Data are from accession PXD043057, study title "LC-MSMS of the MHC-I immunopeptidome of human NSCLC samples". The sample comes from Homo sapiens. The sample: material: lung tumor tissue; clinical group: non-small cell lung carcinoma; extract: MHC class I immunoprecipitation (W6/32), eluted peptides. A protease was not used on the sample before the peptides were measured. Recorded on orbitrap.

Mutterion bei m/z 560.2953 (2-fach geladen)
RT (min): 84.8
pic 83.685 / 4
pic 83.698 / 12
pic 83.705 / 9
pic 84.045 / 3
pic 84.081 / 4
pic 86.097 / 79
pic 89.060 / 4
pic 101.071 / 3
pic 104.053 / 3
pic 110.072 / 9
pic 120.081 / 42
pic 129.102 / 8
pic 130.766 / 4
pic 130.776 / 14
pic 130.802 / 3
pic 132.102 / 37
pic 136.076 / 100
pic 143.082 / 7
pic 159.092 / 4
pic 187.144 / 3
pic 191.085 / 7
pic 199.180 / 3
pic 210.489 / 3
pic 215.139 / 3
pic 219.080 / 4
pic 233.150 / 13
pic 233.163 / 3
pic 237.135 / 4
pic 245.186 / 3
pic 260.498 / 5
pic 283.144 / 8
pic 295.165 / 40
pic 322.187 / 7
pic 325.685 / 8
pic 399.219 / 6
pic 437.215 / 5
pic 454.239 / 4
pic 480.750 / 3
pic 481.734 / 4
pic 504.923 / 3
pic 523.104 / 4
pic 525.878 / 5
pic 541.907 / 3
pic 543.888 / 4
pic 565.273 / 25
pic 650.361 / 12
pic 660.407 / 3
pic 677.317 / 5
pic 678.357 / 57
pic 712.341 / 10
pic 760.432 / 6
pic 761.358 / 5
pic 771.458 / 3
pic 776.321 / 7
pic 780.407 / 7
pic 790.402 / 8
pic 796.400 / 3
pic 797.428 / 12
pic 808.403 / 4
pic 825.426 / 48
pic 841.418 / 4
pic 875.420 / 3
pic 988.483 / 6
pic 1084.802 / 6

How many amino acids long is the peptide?
Peptide length = 9 residues.

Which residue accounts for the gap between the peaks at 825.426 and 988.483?
Spacing 163.057 -> tyrosine (Y), residue mass 163.063.

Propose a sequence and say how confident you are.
{"ALHDQLFYL": "99%"}

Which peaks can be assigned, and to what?
  84.045 imm(Q-NH3)
  86.097 imm(L/I)
  101.071 imm(Q)
  110.072 imm(H)
  120.081 imm(F)
  132.102 y1
  136.076 imm(Y)
  283.144 b5^2+
  295.165 y2
  322.187 b3
  437.215 b4
  565.273 b5
  650.361 a6
  678.357 b6
  797.428 a7
  808.403 b7-NH3
  825.426 b7
  988.483 b8

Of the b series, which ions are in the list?
b3, b4, b5, b6, b7 and b8.